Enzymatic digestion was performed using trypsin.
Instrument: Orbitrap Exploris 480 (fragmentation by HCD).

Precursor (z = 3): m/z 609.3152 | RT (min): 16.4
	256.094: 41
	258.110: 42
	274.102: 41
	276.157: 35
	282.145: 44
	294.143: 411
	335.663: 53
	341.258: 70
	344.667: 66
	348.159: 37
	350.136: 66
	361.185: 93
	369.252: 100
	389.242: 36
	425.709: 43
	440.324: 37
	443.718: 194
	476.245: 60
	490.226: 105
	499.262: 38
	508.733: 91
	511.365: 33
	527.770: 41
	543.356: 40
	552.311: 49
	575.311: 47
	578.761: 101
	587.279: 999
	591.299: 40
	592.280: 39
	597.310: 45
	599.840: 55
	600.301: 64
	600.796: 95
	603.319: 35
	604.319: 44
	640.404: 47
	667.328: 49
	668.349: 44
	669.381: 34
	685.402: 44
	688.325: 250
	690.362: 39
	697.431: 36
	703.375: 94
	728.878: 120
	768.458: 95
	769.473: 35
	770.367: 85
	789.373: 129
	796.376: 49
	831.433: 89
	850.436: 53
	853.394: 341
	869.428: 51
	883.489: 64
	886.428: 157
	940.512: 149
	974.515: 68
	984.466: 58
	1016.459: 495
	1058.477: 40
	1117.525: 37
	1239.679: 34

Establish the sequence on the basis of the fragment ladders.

A precursor at m/z 609.3152 with charge 3+ means a neutral mass of 1824.924 Da.

y fragments, read from the C-terminus, starting with one water and one proton (19.018):
y(n) 361.185: +342.167 = a gap (could be R + W, in either order)
y(n) 490.226: +129.041 = E
y(n) 587.279: +97.053 = P
y(n) 688.325: +101.046 = T
y(n) 789.373: +101.048 = T
y(n) 886.428: +97.055 = P
y(n) 1058.477: +172.049 = a gap (could be D + G, in either order)
Gap from the last y ion to MH+: 767.45 = unidentified residues

b ladder as read from the N-terminus, with a proton (1.007) as the base:
b(n) 341.258: +340.251 = unidentified residues
b(n) 440.324: +99.066 = V
b(n) 511.365: +71.041 = A
b(n) 640.404: +129.039 = E
b(n) 697.431: +57.027 = G
b(n) 768.458: +71.027 = A
b(n) 883.489: +115.031 = maybe D
b(n) 940.512: +57.023 = G

Result: [340.251]VAEGA[115.031]GPTTPE[342.167], incomplete where a mass is shown.

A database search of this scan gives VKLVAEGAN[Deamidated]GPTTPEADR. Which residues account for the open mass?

Gap 340.251 -> VKL (340.247)
Gap 115.031 -> N[Deamidated] (115.027)
Gap 342.167 -> ADR (342.165)
The whole peptide comes to 1824.922 Da, against 1824.924 measured.

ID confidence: 99%
Ions assigned: 361.19 [y3], 490.23 [y4], 587.28 [y5], 294.14 [y5++], 688.33 [y6], 344.67 [y6++], 789.37 [y7], 886.43 [y8], 443.72 [y8++], 1058.48 [y10], 341.26 [b3], 440.32 [b4], 511.37 [b5], 640.40 [b6], 697.43 [b7], 768.46 [b8], 883.49 [b9], 940.51 [b10], 335.66 [y6-H2O++], 258.11 [int(AEG)]